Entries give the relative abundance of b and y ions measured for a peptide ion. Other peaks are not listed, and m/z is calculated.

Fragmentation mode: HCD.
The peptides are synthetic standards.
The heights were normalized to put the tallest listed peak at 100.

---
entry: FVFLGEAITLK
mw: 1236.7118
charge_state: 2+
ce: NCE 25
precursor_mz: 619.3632
data:
  - [147.113, 2, "y1+"]
  - [247.144, 52, "b2+"]
  - [260.197, 2, "y2+"]
  - [361.245, 6, "y3+"]
  - [394.213, 31, "b3+"]
  - [422.761, 1, "y8++"]
  - [474.329, 3, "y4+"]
  - [496.295, 19, "y9++"]
  - [507.297, 5, "b4+"]
  - [545.366, 5, "y5+"]
  - [545.829, 1, "y10++"]
  - [564.318, 1, "b5+"]
  - [674.408, 7, "y6+"]
  - [693.361, 1, "b6+"]
  - [731.430, 75, "y7+"]
  - [764.398, 2, "b7+"]
  - [844.514, 33, "y8+"]
  - [877.482, 1, "b8+"]
  - [978.529, 1, "b9+"]
  - [991.582, 100, "y9+"]
  - [1090.651, 3, "y10+"]

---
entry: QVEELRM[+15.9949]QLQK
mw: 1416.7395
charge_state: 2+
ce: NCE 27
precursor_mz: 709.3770
data:
  - [147.113, 85, "y1+"]
  - [228.134, 69, "b2+"]
  - [275.171, 96, "y2+"]
  - [357.177, 25, "b3+"]
  - [388.255, 37, "y3+"]
  - [451.724, 12, "b7++"]
  - [466.771, 12, "y7++"]
  - [486.219, 24, "b4+"]
  - [515.753, 30, "b8++"]
  - [516.314, 8, "y4+"]
  - [531.292, 19, "y8++"]
  - [572.295, 29, "b9++"]
  - [595.814, 68, "y9++"]
  - [599.304, 4, "b5+"]
  - [636.324, 68, "b10++"]
  - [645.348, 38, "y10++"]
  - [663.349, 12, "y5+"]
  - [755.405, 23, "b6+"]
  - [819.451, 26, "y6+"]
  - [902.440, 14, "b7+"]
  - [932.535, 32, "y7+"]
  - [1030.499, 32, "b8+"]
  - [1061.577, 33, "y8+"]
  - [1143.583, 100, "b9+"]
  - [1190.620, 83, "y9+"]
  - [1271.641, 46, "b10+"]
  - [1289.688, 12, "y10+"]

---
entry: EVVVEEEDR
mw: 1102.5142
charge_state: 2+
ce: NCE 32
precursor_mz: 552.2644
data:
  - [175.119, 15, "y1+"]
  - [229.118, 52, "b2+"]
  - [290.146, 11, "y2+"]
  - [328.187, 17, "b3+"]
  - [339.140, 1, "y5++"]
  - [388.675, 4, "y6++"]
  - [419.188, 11, "y3+"]
  - [427.255, 1, "b4+"]
  - [438.209, 1, "y7++"]
  - [548.231, 36, "y4+"]
  - [556.298, 1, "b5+"]
  - [677.274, 100, "y5+"]
  - [776.342, 95, "y6+"]
  - [875.411, 72, "y7+"]
  - [974.479, 1, "y8+"]

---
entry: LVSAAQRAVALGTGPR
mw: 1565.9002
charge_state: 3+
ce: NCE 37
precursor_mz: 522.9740
data:
  - [175.119, 9, "y1+"]
  - [213.160, 7, "b2+"]
  - [329.193, 2, "y3+"]
  - [487.262, 5, "y5+"]
  - [563.328, 2, "y11++"]
  - [598.847, 6, "y12++"]
  - [600.346, 2, "y6+"]
  - [634.365, 9, "y13++"]
  - [671.383, 6, "y7+"]
  - [677.881, 100, "y14++"]
  - [727.415, 15, "y15++"]
  - [770.452, 2, "y8+"]
  - [841.489, 4, "y9+"]

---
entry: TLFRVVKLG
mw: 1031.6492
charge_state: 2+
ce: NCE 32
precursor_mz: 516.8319
data:
  - [189.123, 44, "y2+"]
  - [215.139, 24, "b2+"]
  - [317.218, 15, "y3+"]
  - [409.766, 3, "y7++"]
  - [422.774, 5, "b7++"]
  - [479.316, 73, "b8++"]
  - [518.309, 11, "b4+"]
  - [617.377, 16, "b5+"]
  - [671.456, 7, "y6+"]
  - [716.445, 67, "b6+"]
  - [818.525, 38, "y7+"]
  - [844.540, 100, "b7+"]